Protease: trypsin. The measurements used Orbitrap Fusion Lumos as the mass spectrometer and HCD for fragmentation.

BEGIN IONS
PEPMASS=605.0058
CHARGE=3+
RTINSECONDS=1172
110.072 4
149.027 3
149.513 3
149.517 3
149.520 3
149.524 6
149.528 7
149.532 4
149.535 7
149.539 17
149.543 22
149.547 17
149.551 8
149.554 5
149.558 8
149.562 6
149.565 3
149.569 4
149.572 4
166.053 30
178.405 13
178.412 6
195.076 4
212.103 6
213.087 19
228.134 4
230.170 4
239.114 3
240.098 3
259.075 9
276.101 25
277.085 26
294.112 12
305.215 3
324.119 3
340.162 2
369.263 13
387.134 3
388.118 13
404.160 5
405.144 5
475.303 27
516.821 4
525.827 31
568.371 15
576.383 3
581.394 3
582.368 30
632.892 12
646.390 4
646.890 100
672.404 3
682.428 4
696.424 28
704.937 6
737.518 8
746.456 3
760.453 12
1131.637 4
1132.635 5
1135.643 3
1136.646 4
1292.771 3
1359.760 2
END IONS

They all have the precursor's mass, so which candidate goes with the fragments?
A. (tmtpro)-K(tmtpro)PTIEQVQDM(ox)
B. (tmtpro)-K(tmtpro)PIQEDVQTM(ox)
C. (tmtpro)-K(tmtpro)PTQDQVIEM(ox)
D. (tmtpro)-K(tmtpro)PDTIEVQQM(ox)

D
The b and y ions that match come to 3 for A, 3 for B, 3 for C and 11 for D.

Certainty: 0.99
Marked peaks:
646.890	b6++
525.827	b4++
166.053	y1
582.368	b5++
696.424	b7++
475.303	b3++
277.085	y2-NH3
276.101	y2-H2O
213.087	int(PD)
369.263	b1++
760.453	b8++
294.112	y2
737.518	b1
404.160	y3-H2O
405.144	y3-NH3
516.821	b4-H2O++
228.134	int(VQ)
305.215	tag ion
1292.771	b6